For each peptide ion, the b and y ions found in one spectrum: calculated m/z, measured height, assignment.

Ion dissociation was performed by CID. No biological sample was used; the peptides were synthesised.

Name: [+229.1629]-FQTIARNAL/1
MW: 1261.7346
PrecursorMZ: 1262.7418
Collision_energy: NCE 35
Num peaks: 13
377.2386 3 b1
473.2831 1 y4
505.2972 9 b2
544.3202 2 y5
606.3448 15 b3
657.4042 3 y6
719.4290 22 b4
758.4519 3 y7
790.4661 20 b5
886.5105 5 y8
946.5671 30 b6
1060.6101 13 b7
1131.6472 100 b8

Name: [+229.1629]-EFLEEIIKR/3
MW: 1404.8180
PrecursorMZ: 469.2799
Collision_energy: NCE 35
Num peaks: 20
175.1190 12 y1
208.6526 3 y3++
265.1947 11 y4++
303.2139 18 y2
329.7159 21 y5++
359.2128 5 b1
394.2372 5 y6++
416.2980 52 y3
450.7793 100 y7++
506.2812 37 b2
524.3135 4 y8++
529.3820 31 y4
616.3604 4 b8++
619.3653 44 b3
658.4246 29 y5
748.4079 38 b4
787.4672 9 y6
877.4504 26 b5
990.5345 4 b6
1103.6187 1 b7

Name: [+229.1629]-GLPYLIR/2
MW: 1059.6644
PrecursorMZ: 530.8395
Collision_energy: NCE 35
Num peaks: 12
175.1190 18 y1
287.1917 12 b1
288.2030 3 y2
400.2757 31 b2
401.2871 3 y3
497.3285 2 b3
564.3504 2 y4
660.3918 55 b4
661.4032 50 y5
773.4759 100 b5
774.4872 11 y6
886.5599 46 b6

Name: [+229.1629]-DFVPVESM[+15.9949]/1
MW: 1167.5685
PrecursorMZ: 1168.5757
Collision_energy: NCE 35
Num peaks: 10
345.1971 8 b1
492.2656 26 b2
578.2490 18 y5
591.3340 100 b3
677.3174 2 y6
688.3867 4 b4
787.4551 22 b5
824.3859 3 y7
916.4977 53 b6
1003.5298 72 b7

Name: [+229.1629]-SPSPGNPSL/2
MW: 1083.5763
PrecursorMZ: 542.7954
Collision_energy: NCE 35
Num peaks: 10
219.1339 2 y2
316.1867 73 y3
317.2022 16 b1
430.2296 3 y4
487.2511 4 y5
501.2870 44 b3
584.3038 41 y6
655.3613 2 b5
768.3887 10 y8
769.4042 100 b6

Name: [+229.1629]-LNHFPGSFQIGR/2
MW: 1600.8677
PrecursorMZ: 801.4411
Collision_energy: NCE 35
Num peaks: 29
343.2543 18 b1
345.2245 5 y3
354.1954 1 y6++
448.2530 3 b6++
457.2972 29 b2
473.2831 4 y4
491.7690 3 b7++
565.3032 4 b8++
573.2961 29 y10++
594.3561 38 b3
620.3515 5 y5
629.3325 18 b9++
630.3176 7 y11++
685.8746 10 b10++
707.3835 5 y6
714.3853 18 b11++
741.4245 59 b4
764.4050 11 y7
838.4773 2 b5
861.4577 100 y8
895.4988 2 b6
982.5308 3 b7
1008.5261 36 y9
1129.5992 4 b8
1145.5851 20 y10
1257.6577 7 b9
1259.6279 30 y11
1370.7418 3 b10
1427.7633 6 b11